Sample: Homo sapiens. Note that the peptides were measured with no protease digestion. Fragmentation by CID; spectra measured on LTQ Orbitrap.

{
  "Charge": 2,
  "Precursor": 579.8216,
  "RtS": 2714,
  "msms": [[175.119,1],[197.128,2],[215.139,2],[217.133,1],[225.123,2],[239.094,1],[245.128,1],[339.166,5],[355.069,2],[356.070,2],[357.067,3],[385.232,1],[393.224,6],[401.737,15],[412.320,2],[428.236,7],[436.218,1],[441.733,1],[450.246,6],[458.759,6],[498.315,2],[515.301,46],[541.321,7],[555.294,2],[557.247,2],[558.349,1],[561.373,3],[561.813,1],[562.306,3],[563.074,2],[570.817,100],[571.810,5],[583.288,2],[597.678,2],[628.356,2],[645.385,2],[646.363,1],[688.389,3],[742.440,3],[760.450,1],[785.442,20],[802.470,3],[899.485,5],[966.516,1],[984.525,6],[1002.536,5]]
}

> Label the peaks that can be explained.
175.119: y1 +R
558.349: y4 +INR
802.470: y6 +PF
401.737: y6^2+
458.759: y7^2+ +N
515.301: y8^2+ +L
984.525: b8
428.236: y3-NH3
541.321: y4-NH3
688.389: y5-NH3
785.442: y6-NH3
393.224: y6-NH3^2+
899.485: y7-NH3
450.246: y7-NH3^2+
225.123: b2-H2O
339.166: b3-H2O
436.218: b4-H2O
583.288: b5-H2O
966.516: b8-H2O
215.139: a2
570.817: p-H2O^2+
217.133: internal PF-CO
245.128: internal PF
628.356: internal PFINR

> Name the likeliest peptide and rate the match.
ELNPFINRR
Reliability: almost certain, 99%